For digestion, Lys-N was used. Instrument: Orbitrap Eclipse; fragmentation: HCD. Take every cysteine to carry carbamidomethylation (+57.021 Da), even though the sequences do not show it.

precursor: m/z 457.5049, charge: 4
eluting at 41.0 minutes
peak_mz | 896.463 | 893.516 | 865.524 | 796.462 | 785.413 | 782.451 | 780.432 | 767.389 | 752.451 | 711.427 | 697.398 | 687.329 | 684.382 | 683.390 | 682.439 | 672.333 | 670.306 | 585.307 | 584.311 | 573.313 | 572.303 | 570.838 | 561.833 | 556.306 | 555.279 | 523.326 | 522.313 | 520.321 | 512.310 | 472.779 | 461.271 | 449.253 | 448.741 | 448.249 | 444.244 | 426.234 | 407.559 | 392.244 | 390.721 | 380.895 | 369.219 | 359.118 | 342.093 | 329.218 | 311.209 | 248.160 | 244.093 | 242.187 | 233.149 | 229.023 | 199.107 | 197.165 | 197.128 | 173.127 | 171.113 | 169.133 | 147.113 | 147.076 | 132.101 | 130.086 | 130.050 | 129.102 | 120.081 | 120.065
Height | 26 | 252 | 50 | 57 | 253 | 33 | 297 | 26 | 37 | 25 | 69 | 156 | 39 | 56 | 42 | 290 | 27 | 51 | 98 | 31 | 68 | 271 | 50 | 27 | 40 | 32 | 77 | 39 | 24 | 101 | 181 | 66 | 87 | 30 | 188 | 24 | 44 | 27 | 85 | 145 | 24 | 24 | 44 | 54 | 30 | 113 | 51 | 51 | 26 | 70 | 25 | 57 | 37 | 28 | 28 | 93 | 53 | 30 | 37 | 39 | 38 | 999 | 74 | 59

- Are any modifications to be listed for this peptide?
  Negative.

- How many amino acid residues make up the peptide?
  Its length is 16 residues.

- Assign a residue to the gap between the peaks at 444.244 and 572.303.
  The spacing of 128.059 matches glutamine (Q), whose residue mass is 128.059.

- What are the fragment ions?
  120.065 (y1 +T) | 248.160 (y2 +K) | 472.779 (y8 2+) | 522.313 (y9 2+ +V) | 570.838 (y10 2+ +P) | 380.895 (y10 3+) | 329.218 (b3 +KSL) | 444.244 (b4 +D) | 572.303 (b5 +Q) | 687.329 (b6 +D) | 561.833 (y10-H2O 2+) | 199.107 (b2-NH3) | 311.209 (b3-H2O) | 426.234 (b4-H2O) | 555.279 (b5-NH3) | 670.306 (b6-NH3) | 359.118 (int. DQD)

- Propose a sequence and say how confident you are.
  KSLDQDPVVRAQEIKT (0.99)